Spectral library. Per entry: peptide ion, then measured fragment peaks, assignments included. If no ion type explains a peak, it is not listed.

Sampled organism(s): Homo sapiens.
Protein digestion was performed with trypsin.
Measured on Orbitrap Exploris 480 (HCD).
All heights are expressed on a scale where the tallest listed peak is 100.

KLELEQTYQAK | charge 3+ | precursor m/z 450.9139
m=129.102 i=100 <y1-H2O+>
m=130.086 i=18 <y1-NH3+>
m=136.076 i=40 <imm(Y)>
m=147.113 i=26 <y1+>
m=201.124 i=6 <y2-NH3+>
m=218.149 i=20 <y2+>
m=242.188 i=6 <b2+>
m=328.197 i=10 <y3-H2O+>
m=329.182 i=14 <y3-NH3+>
m=346.208 i=14 <y3+>
m=353.219 i=9 <b3-H2O+>
m=360.688 i=5 <y6-H2O++>
m=371.233 i=20 <b3+>
m=393.177 i=6 <internal QTY>
m=456.317 i=10 <a4+>
m=484.313 i=20 <b4+>
m=509.273 i=19 <y4+>
m=610.320 i=21 <y5+>
m=613.355 i=9 <b5+>
Certainty: 99%

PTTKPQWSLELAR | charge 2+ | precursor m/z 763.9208
m=171.113 i=6 <a2+>
m=175.120 i=6 <y1+>
m=181.097 i=8 <b2-H2O+>
m=199.108 i=6 <b2+>
m=282.145 i=13 <b3-H2O+>
m=300.154 i=5 <b3+>
m=359.239 i=4 <y3+>
m=428.249 i=7 <b4+>
m=550.300 i=7 <y9++>
m=614.345 i=7 <y10++>
m=664.866 i=3 <y11++>
m=665.367 i=3 <y11++ isotope>
m=688.398 i=6 <y6+>
m=715.398 i=4 <y12++>
m=874.474 i=10 <y7+>
m=1002.537 i=4 <y8+>
m=1082.565 i=3 <y9-NH3+>
m=1099.589 i=100 <y9+>
m=1227.668 i=4 <y10+>
m=1328.738 i=4 <y11+>
Certainty: 99%

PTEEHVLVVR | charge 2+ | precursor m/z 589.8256
m=158.093 i=13 <y1-NH3+>
m=171.113 i=69 <a2+>
m=175.119 i=88 <y1+>
m=181.097 i=34 <b2-H2O+>
m=185.164 i=11 <internal VL-CO>
m=199.108 i=43 <b2+>
m=213.160 i=11 <internal VL>
m=231.097 i=17 <internal TE>
m=237.136 i=10 <internal HV>
m=257.161 i=17 <y2-NH3+>
m=267.109 i=18 <internal EH>
m=274.187 i=16 <y2+>
m=310.141 i=33 <b3-H2O+>
m=328.151 i=12 <b3+>
m=361.737 i=36 <y6++>
m=373.255 i=29 <y3+>
m=426.257 i=15 <y7++>
m=457.193 i=13 <b4+>
m=481.770 i=13 <y8-H2O++>
m=486.338 i=86 <y4+>
m=490.782 i=17 <y8++>
m=532.296 i=18 <y9-H2O++>
m=541.301 i=69 <y9++>
m=566.253 i=15 <a5+>
m=585.407 i=85 <y5+>
m=594.251 i=25 <b5+>
m=693.318 i=14 <b6+>
m=722.466 i=99 <y6+>
m=851.511 i=69 <y7+>
m=962.547 i=11 <y8-H2O+>
m=980.551 i=100 <y8+>
m=1081.596 i=71 <y9+>
Certainty: 90%

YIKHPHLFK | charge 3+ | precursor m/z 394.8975
m=120.081 i=25 <imm(F)>
m=129.102 i=100 <y1-H2O+>
m=130.087 i=16 <y1-NH3+>
m=136.076 i=95 <imm(Y)>
m=147.113 i=18 <y1+>
m=249.160 i=24 <a2+>
m=294.180 i=4 <y2+>
m=321.193 i=7 <y5++>
m=348.202 i=6 <internal PHL>
m=388.716 i=4 <b6++>
m=389.725 i=5 <y6++>
m=407.264 i=5 <y3+>
m=453.766 i=4 <y7++>
m=524.292 i=4 <b4-H2O+>
m=544.322 i=9 <y4+>
m=641.374 i=24 <y5+>
m=778.437 i=7 <y6+>
Certainty: 99%

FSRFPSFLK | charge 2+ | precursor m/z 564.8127
m=120.081 i=100 <imm(F)>
m=129.102 i=71 <y1-H2O+>
m=130.086 i=59 <y1-NH3+>
m=147.113 i=90 <y1+>
m=260.197 i=22 <y2+>
m=352.679 i=5 <b6-H2O++>
m=361.685 i=9 <b6++>
m=391.211 i=8 <b3+>
m=538.277 i=9 <b4+>
m=555.808 i=5 <prec-H2O++>
m=704.351 i=16 <b6-H2O+>
m=722.361 i=38 <b6+>
m=841.436 i=64 <a7+>
m=851.413 i=5 <b7-H2O+>
m=869.430 i=82 <b7+>
m=954.520 i=43 <a8+>
m=981.552 i=5 <y8+>
m=982.514 i=30 <b8+>
Certainty: 99%